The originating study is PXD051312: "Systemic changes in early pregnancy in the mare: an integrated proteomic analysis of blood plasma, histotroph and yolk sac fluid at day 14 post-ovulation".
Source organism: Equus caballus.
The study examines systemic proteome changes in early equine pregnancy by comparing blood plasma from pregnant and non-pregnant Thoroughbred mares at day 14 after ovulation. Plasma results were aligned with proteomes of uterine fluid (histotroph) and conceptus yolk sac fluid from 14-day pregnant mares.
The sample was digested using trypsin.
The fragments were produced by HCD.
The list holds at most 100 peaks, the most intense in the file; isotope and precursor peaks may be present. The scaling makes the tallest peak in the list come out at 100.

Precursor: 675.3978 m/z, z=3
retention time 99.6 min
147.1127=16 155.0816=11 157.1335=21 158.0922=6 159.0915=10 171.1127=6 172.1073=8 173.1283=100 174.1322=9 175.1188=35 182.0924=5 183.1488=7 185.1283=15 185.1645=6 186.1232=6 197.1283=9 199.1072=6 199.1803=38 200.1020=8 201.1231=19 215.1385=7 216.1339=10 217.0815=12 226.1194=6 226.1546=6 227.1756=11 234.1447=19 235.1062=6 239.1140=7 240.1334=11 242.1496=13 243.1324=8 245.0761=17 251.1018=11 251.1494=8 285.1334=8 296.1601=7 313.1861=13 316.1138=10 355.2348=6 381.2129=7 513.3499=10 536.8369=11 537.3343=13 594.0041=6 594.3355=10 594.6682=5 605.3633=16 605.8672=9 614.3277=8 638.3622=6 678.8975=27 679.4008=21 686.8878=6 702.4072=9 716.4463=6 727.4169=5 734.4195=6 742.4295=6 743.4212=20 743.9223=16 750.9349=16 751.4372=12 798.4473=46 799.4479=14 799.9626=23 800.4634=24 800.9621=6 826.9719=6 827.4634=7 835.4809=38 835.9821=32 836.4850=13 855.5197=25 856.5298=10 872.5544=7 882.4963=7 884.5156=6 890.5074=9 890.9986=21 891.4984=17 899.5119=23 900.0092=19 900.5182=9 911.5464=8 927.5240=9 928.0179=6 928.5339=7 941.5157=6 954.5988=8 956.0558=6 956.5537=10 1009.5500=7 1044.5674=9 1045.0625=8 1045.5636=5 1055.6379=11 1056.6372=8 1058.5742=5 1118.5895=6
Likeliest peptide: ILQALEFHTVPFRLLAR
Certainty: 0.99
Elemental formula: C96H154N26O22; Error: -0.8 ppm; Explained intensity: 50%; Bonds covered: 10 of 16; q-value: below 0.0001; Residues the ladder does not order: T9-V10, P11-A16
Fragment matches:
| m/z | ion |
|---|---|
| 175.1188 | y1 |
| 872.5544 | y7 |
| 536.8369 | y9++ |
| 605.3633 | y10++ |
| 678.8975 | y11++ |
| 743.4212 | y12++ |
| 799.9626 | y13++ |
| 835.4809 | y14++ |
| 899.5119 | y15++ |
| 956.0558 | y16++ |
| 227.1756 | b2 |
| 355.2348 | b3 |
| 158.0922 | y1-NH3 |
| 855.5197 | y7-NH3 |
| 954.5988 | y8-NH3 |
| 1055.6379 | y9-NH3 |
| 734.4195 | y12-H2O++ |
| 826.9719 | y14-NH3++ |
| 890.5074 | y15-H2O++ |
| 890.9986 | y15-NH3++ |
| 798.4473 | b7-NH3 |
| 199.1803 | a2 |
| 313.1861 | internal LQA |
| 537.3343 | y9++ M+1 |
| 605.8672 | y10++ M+1 |
| 679.4008 | y11++ M+1 |
| 743.9223 | y12++ M+1 |
| 799.4479 | b7-NH3 M+1 |
| 800.4634 | y13++ M+1 |
| 800.9621 | y13++ M+2 |
| 835.9821 | y14++ M+1 |
| 836.4850 | y14++ M+2 |
| 856.5298 | y7-NH3 M+1 |
| 891.4984 | y15-NH3++ M+1 |
| 900.0092 | y15++ M+1 |
| 900.5182 | y15++ M+2 |
| 956.5537 | y16++ M+1 |
| 1056.6372 | y9-NH3 M+1 |